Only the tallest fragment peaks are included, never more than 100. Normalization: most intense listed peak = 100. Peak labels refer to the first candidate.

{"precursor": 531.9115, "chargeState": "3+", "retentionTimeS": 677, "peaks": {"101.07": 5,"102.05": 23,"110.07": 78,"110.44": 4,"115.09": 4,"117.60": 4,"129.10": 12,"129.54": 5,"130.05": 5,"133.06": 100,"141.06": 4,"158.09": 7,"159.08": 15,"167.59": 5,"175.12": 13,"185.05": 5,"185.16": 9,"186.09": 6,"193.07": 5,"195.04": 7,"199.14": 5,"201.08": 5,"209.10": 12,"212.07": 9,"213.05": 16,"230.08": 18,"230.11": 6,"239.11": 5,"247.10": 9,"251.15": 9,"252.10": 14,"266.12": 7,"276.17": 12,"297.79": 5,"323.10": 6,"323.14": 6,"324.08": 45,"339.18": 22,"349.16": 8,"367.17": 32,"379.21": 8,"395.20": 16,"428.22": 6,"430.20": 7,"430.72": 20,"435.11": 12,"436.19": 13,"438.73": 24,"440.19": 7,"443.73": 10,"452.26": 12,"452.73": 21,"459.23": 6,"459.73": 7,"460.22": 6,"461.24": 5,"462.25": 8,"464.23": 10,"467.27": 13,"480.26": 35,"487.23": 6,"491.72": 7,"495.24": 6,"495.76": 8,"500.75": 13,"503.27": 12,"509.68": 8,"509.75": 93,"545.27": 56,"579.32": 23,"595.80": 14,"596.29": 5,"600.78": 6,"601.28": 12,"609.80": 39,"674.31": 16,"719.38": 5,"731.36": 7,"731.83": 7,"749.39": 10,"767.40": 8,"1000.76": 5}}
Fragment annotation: 102.05: E immonium | 110.07: H immonium | 133.06: y(1) | 141.06: b(2)-H2O | 158.09: internal-NA-CO | 159.08: b(2) | 186.09: internal-NA | 201.08: internal-AE | 209.10: internal-AH | 230.08: y(2)-NH3 | 230.11: b(3) | 239.11: internal-TH | 247.10: y(2) | 251.15: internal-HL | 266.12: internal-GAH | 323.14: internal-HNA | 339.18: a(4) | 349.16: b(4)-H2O | 367.17: b(4) | 379.21: internal-GAHL | 440.19: internal-STHN | 443.73: b(9)-H2O^2+ | 452.26: a(5) | 452.73: b(9)^2+ | 462.25: b(5)-H2O | 480.26: b(5) | 500.75: b(10)-H2O^2+ | 509.75: b(10)^2+ | 545.27: b(11)^2+ | 579.32: b(6) | 600.78: b(12)-H2O^2+ | 601.28: b(12)-NH3^2+ | 609.80: b(12)^2+ | 674.31: b(13)^2+ | 749.39: b(8)-H2O | 767.40: b(8)
Top hit: TGAHLVSTHNAEENN, firm
Chemical formula: C64H100N22O26
Precursor mass error: -3.3 ppm
Explained intensity: 64%
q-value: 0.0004
Protein match: Lectin (LOC106597314, A0A1S3QVR5)
Measured neutral mass: 1592.713 Da

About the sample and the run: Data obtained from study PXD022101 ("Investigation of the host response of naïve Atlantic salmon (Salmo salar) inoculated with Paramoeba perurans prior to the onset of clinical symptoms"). The sample was prepared from Salmo salar. The sample: material: blood serum. Digestion protease: trypsin. Instrument: Q Exactive, HCD.